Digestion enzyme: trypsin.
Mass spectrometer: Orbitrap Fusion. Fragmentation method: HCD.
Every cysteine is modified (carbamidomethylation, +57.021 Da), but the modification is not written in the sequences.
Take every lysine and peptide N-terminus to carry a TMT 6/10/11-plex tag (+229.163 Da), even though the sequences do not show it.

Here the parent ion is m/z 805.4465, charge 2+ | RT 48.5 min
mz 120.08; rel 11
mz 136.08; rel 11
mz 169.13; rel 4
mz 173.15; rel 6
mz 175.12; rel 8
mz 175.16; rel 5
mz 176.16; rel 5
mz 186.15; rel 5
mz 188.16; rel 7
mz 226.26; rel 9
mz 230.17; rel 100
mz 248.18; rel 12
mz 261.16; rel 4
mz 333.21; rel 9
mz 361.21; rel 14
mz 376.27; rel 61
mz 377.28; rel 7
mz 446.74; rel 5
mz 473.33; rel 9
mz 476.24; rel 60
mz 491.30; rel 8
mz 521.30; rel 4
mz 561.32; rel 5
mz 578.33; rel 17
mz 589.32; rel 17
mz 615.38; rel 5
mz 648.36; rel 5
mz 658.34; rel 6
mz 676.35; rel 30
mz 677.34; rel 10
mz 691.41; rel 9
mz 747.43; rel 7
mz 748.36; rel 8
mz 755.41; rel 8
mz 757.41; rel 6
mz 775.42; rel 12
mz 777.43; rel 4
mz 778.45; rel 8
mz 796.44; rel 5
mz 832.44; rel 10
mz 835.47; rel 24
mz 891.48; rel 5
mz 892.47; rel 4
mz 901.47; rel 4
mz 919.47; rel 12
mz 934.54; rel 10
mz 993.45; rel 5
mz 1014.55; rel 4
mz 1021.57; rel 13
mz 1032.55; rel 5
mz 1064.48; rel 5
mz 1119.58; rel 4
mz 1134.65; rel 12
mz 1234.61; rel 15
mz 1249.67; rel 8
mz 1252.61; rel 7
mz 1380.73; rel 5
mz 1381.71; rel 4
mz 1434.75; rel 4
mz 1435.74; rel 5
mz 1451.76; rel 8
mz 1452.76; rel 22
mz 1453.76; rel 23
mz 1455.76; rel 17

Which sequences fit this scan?
MDLSVGSLSDK
Assignment confidence: confident, 99%

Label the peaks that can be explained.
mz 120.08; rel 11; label ?
mz 136.08; rel 11; label ?
mz 169.13; rel 4; label ?
mz 173.15; rel 6; label ?
mz 175.12; rel 8; label ?
mz 175.16; rel 5; label ?
mz 176.16; rel 5; label ?
mz 186.15; rel 5; label ?
mz 188.16; rel 7; label ?
mz 226.26; rel 9; label ?
mz 230.17; rel 100; label intact tag
mz 248.18; rel 12; label ?
mz 261.16; rel 4; label ?
mz 333.21; rel 9; label a1
mz 361.21; rel 14; label b1
mz 376.27; rel 61; label y1
mz 377.28; rel 7; label ?
mz 446.74; rel 5; label ?
mz 473.33; rel 9; label ?
mz 476.24; rel 60; label b2
mz 491.30; rel 8; label y2
mz 521.30; rel 4; label ?
mz 561.32; rel 5; label a3
mz 578.33; rel 17; label y3
mz 589.32; rel 17; label b3
mz 615.38; rel 5; label ?
mz 648.36; rel 5; label a4
mz 658.34; rel 6; label b4-H2O
mz 676.35; rel 30; label b4
mz 677.34; rel 10; label ?
mz 691.41; rel 9; label y4
mz 747.43; rel 7; label a5
mz 748.36; rel 8; label ?
mz 755.41; rel 8; label ?
mz 757.41; rel 6; label b5-H2O
mz 775.42; rel 12; label b5
mz 777.43; rel 4; label ?
mz 778.45; rel 8; label y5
mz 796.44; rel 5; label p-H2O 2+
mz 832.44; rel 10; label b6
mz 835.47; rel 24; label y6
mz 891.48; rel 5; label a7
mz 892.47; rel 4; label ?
mz 901.47; rel 4; label b7-H2O
mz 919.47; rel 12; label b7
mz 934.54; rel 10; label y7
mz 993.45; rel 5; label ?
mz 1014.55; rel 4; label b8-H2O
mz 1021.57; rel 13; label y8
mz 1032.55; rel 5; label b8
mz 1064.48; rel 5; label ?
mz 1119.58; rel 4; label b9
mz 1134.65; rel 12; label y9
mz 1234.61; rel 15; label b10
mz 1249.67; rel 8; label y10
mz 1252.61; rel 7; label ?
mz 1380.73; rel 5; label ?
mz 1381.71; rel 4; label ?
mz 1434.75; rel 4; label ?
mz 1435.74; rel 5; label ?
mz 1451.76; rel 8; label ?
mz 1452.76; rel 22; label ?
mz 1453.76; rel 23; label ?
mz 1455.76; rel 17; label ?

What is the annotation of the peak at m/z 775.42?
Ion: b5. m/z: 775.42. Corresponds to the first 5 residues (MDLSV), charge 1+.

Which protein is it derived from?
Trinucleotide repeat-containing gene 6B protein (TNRC6B, Q9UPQ9), residues 1083 to 1093.

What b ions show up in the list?
b1, b2, b3, b4, b5, b6, b7, b8, b9 and b10.

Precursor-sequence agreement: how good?
Theory gives m/z 805.4472; the error is then -0.9 ppm.